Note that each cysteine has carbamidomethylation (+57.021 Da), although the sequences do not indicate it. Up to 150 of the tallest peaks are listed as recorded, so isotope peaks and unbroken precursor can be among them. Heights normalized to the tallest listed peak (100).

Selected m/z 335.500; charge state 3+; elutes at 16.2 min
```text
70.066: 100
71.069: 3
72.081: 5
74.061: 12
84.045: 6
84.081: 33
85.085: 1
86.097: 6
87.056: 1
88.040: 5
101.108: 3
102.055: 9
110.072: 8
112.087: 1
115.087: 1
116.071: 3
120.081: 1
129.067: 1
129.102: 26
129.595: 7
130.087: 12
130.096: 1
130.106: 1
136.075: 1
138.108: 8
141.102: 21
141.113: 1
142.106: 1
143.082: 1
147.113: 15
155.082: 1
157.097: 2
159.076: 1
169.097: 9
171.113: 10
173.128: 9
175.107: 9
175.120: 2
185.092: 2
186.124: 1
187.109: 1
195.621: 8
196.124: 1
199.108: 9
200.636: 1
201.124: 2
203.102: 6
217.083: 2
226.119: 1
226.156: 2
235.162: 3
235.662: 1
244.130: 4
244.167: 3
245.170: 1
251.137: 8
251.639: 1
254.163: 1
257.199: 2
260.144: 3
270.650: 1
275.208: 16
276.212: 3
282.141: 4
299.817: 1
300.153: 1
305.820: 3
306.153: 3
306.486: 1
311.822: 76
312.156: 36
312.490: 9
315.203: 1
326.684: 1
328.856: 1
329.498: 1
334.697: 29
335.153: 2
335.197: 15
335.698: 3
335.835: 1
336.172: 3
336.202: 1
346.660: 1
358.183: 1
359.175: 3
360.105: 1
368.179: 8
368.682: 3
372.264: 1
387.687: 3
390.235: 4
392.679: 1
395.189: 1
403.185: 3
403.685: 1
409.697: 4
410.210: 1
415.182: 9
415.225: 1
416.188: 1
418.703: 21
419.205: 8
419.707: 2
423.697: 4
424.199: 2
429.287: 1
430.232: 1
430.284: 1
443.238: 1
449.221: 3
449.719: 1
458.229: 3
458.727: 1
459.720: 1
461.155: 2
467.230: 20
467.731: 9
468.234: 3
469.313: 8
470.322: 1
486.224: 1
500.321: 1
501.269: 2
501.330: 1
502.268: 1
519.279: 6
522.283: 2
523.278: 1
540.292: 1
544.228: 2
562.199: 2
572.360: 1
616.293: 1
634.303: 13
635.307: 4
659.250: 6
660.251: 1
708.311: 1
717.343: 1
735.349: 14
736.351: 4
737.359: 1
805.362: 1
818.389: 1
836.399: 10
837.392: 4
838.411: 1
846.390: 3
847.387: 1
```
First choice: APTTDEDKK (0.90)
Formula: C41H69N11O18
Precursor neutral mass: 1003.478 Da
Order not shown by the fragments: none
Fragment matches: {"147.113": "y1", "74.061": "y1++", "275.208": "y2", "138.108": "y2++", "390.235": "y3", "195.621": "y3++", "519.279": "y4", "260.144": "y4++", "634.303": "y5", "735.349": "y6", "368.179": "y6++", "836.399": "y7", "418.703": "y7++", "467.230": "y8++", "311.822": "y8+++", "169.097": "b2", "486.224": "b5", "129.102": "y1-H2O", "130.087": "y1-NH3", "257.199": "y2-H2O", "129.595": "y2-NH3++", "187.109": "y3-NH3++", "501.269": "y4-H2O", "251.137": "y4-H2O++", "616.293": "y5-H2O", "717.343": "y6-H2O", "359.175": "y6-H2O++", "818.389": "y7-H2O", "409.697": "y7-H2O++", "458.229": "y8-H2O++", "141.102": "a2", "329.498": "p-H2O+++", "171.113": "PT-CO internal", "175.107": "TT-CO internal", "185.092": "TT-H2O internal", "199.108": "PT internal", "203.102": "TT internal", "217.083": "TD internal", "244.130": "DK internal", "300.153": "PTT internal", "360.105": "DED internal", "415.182": "PTTD internal", "461.155": "TDED internal", "544.228": "PTTDE internal", "659.250": "PTTDED internal", "70.066": "immonium P", "84.045": "immonium E-H2O", "84.081": "immonium K-NH3", "88.040": "immonium D", "101.108": "immonium K", "102.055": "immonium E", "71.069": "immonium P isotope", "85.085": "immonium K-NH3 isotope", "130.096": "y2-NH3++ isotope", "142.106": "a2 isotope", "196.124": "y3++ isotope", "251.639": "y4-H2O++ isotope", "276.212": "y2 isotope", "312.156": "y8+++ isotope", "312.490": "y8+++ 2nd isotope", "368.682": "y6++ isotope", "416.188": "PTTD internal isotope", "419.205": "y7++ isotope", "419.707": "y7++ 2nd isotope", "458.727": "y8-H2O++ isotope", "467.731": "y8++ isotope", "468.234": "y8++ 2nd isotope", "502.268": "y4-H2O isotope", "635.307": "y5 isotope", "660.251": "PTTDED internal isotope", "736.351": "y6 isotope", "737.359": "y6 2nd isotope"}

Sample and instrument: Sample origin: Homo sapiens. Sample details: material: glioblastoma cell line cells. Fragmentation: HCD.